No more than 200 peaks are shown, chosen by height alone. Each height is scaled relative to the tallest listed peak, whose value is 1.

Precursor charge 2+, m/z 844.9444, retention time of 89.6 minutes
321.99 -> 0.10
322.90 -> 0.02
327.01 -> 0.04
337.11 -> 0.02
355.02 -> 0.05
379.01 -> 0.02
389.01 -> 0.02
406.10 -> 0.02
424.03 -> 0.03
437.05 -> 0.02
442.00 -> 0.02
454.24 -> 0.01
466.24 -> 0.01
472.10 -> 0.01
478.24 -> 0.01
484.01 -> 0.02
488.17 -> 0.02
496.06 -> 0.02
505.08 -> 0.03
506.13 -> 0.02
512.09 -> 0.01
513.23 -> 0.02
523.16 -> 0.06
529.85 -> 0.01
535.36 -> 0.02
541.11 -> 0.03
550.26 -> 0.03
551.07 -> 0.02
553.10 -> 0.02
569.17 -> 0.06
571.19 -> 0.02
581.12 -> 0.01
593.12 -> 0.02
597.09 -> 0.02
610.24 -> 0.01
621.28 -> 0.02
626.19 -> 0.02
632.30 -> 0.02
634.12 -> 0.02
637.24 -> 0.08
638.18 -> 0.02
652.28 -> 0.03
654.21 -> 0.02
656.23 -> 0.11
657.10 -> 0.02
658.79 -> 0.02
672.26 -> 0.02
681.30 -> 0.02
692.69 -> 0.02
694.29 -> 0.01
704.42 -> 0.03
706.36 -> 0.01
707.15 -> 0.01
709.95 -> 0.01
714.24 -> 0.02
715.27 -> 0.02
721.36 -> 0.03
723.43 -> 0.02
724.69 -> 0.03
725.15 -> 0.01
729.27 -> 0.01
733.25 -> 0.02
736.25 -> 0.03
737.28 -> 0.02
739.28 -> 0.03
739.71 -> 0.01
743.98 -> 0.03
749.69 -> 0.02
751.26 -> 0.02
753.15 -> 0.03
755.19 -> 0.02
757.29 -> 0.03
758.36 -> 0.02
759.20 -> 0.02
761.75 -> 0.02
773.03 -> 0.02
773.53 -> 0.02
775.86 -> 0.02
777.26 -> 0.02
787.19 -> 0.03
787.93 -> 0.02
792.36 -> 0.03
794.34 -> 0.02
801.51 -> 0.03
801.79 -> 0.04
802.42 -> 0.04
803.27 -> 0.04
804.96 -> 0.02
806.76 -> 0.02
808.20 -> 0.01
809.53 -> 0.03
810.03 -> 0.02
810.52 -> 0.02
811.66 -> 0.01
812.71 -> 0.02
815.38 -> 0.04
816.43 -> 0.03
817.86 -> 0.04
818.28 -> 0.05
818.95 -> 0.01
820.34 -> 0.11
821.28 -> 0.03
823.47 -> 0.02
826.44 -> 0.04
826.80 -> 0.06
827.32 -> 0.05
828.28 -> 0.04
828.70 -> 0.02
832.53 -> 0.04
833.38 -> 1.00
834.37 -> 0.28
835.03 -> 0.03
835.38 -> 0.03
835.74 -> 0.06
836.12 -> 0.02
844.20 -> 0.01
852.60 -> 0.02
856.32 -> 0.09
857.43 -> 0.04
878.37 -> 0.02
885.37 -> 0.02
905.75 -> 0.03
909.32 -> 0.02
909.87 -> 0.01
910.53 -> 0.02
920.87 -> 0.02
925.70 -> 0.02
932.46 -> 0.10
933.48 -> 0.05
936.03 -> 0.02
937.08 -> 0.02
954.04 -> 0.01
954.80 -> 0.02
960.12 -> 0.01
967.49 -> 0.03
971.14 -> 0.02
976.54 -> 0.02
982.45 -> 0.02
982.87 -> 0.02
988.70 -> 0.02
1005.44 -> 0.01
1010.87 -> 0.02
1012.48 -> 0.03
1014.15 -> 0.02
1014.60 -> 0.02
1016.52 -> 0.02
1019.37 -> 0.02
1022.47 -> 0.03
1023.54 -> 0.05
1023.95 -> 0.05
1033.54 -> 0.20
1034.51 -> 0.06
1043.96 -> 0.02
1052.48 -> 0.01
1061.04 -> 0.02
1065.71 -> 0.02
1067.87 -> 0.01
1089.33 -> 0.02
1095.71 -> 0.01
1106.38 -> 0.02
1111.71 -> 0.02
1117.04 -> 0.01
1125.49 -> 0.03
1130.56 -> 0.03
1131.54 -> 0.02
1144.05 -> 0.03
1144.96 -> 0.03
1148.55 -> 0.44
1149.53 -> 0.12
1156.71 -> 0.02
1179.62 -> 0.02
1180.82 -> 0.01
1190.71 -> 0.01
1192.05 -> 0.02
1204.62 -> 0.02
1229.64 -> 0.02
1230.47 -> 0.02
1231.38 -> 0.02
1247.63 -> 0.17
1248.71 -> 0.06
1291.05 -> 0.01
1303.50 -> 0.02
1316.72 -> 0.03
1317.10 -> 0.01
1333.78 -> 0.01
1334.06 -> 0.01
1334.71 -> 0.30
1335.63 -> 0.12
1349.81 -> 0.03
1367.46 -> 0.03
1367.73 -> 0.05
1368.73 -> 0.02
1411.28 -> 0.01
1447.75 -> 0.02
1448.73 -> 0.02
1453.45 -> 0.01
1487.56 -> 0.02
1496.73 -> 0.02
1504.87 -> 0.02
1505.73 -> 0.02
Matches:
- SPGLSVDTVPVSLDFR, 0.99
Calculated monoisotopic mass: 1687.8781 Da; Error: -2.3 ppm; Intensity explained: 48%; Backbone bonds with an ion: 10 of 15; Neutral mass: 1687.874 Da
Identified fragments: 321.99 y2, 337.11 b4-H2O, 523.16 b6-H2O, 550.26 y4, 637.24 y5, 656.23 b7, 657.10 b7 M+1, 736.25 y6, 739.28 b8-H2O, 757.29 b8, 758.36 b8 M+1, 815.38 y7-H2O, 833.38 y7, 834.37 y7 M+1, 856.32 b9, 857.43 b9 M+1, 932.46 y8, 933.48 y8 M+1, 1033.54 y9, 1130.56 y10-H2O, 1148.55 y10, 1149.53 y10 M+1, 1247.63 y11, 1248.71 y11 M+1, 1316.72 y12-H2O, 1334.71 y12, 1335.63 y12 M+1, 1367.73 b14, 1368.73 b14 M+1

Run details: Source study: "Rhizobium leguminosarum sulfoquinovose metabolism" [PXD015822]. The sample was taken from Rhizobium cf. leguminosarum. Sample details: material: whole cell lysate; treatment: sulfoquinovose. Proteins were proteolysed with trypsin. The instrument in this experiment was LTQ Orbitrap Elite; ions were fragmented by CID. The fragment scans are low resolution (about ±0.5 m/z).